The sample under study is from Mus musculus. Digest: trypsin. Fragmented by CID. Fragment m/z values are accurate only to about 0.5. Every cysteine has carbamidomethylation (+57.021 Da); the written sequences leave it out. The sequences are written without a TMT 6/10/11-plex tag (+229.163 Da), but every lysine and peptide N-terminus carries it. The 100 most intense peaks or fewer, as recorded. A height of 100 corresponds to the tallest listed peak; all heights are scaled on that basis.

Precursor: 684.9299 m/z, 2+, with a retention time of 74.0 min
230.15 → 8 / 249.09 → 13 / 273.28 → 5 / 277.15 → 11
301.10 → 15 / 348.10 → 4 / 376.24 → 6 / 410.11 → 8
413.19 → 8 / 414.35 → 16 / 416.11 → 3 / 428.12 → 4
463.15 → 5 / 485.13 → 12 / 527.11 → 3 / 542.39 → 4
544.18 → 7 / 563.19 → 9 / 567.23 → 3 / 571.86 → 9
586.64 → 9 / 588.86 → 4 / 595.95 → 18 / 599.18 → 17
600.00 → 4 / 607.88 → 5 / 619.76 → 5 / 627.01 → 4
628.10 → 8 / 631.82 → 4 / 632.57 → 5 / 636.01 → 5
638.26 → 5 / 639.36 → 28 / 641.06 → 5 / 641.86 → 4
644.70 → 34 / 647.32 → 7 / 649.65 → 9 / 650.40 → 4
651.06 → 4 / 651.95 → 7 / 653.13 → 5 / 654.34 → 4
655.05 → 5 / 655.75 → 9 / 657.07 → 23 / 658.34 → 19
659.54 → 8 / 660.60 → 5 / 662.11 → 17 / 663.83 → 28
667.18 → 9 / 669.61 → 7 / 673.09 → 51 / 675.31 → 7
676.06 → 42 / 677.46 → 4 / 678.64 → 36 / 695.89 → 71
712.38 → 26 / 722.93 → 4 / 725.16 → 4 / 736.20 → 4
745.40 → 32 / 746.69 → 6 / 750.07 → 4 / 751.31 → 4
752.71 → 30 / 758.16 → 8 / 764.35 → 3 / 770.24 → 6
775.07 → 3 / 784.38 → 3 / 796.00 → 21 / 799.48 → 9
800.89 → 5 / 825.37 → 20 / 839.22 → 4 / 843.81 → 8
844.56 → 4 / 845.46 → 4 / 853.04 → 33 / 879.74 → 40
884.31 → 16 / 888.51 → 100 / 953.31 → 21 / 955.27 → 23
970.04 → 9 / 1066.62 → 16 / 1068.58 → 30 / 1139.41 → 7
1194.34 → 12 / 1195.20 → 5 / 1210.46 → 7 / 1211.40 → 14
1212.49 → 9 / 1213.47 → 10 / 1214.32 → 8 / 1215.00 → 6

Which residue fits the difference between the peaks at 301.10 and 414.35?
The observed gap, 113.25, agrees with the residue mass of leucine or isoleucine (L/I), 113.08.

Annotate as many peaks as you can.
416.11 = y(3) +IQR | 544.18 = y(4) +Q | 657.07 = y(5) +L | 770.24 = y(6) +L | 884.31 = y(7) +N | 955.27 = y(8) +A | 1068.58 = y(9) +L | 301.10 = b(1) +A | 414.35 = b(2) +L | 485.13 = b(3) +A | 599.18 = b(4) +N | 712.38 = b(5) +L | 825.37 = b(6) +L | 953.31 = b(7) +Q | 1066.62 = b(8) +I | 527.11 = y(4)-NH3 | 676.06 = precursor-H2O++ | 600.00 = b(4) isotope

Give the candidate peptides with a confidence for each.
* ALANLLQIQR: 0.99

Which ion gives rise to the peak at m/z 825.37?
Ion: b(6). m/z: 825.37. Corresponds to the first 6 residues (ALANLL), charge 1+.

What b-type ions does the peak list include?
b1, b2, b3, b4, b5, b6, b7 and b8.